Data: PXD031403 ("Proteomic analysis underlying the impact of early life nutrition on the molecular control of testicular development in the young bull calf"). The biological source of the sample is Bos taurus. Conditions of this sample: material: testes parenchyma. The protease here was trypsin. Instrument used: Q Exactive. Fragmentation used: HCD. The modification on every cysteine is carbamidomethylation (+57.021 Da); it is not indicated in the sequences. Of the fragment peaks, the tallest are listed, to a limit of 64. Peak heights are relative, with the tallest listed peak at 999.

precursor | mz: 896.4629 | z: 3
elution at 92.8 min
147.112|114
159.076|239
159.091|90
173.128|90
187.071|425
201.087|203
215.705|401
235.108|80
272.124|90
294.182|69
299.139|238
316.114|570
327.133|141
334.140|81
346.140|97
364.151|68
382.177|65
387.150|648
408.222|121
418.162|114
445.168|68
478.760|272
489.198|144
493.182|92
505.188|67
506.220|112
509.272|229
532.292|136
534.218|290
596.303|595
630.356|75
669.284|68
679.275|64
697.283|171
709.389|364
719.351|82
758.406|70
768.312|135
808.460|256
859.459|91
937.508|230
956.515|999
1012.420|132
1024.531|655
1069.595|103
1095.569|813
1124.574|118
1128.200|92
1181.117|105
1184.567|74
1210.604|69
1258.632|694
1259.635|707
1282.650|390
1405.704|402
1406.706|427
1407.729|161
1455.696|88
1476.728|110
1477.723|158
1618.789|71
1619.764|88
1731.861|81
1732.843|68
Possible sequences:
  YYLTDVDRIATSGYLPTQQDVLR: highly likely
Mods: none; Formula: C120H187N31O39; Monoisotopic mass: 2686.3602 Da; Mass error: +2.5 ppm; Share of listed intensity explained: 18%; Bonds covered: 9 of 22; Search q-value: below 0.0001; Neutral mass: 2686.367 Da; Order taken from the database: T4-A10, T11-G13, Q19-R23
Matched peaks: 299.139 -> a_2, 327.133 -> b_2, 478.760 -> y_8 2+, 630.356 -> y_5, 719.351 -> b_13-H2O 2+, 758.406 -> y_6, 859.459 -> y_7, 956.515 -> y_8, 1069.595 -> y_9, 1124.574 -> y_20 2+, 1181.117 -> y_21 2+, 1210.604 -> b_10, 1455.696 -> b_13, 1618.789 -> b_14, 1731.861 -> b_15
Another precursor seems to contribute: DAEAFYASEVLSTNFK (2+, m/z 896.43): 147.112 -> y_1, 187.071 -> b_2, 294.182 -> y_2, 316.114 -> b_3, 387.150 -> b_4, 408.222 -> y_3, 509.272 -> y_4, 534.218 -> b_5, 596.303 -> y_5, 697.283 -> b_6, 709.389 -> y_6, 768.312 -> b_7, 1024.531 -> y_9, 1095.569 -> y_10, 1258.632 -> y_11, 1476.728 -> y_13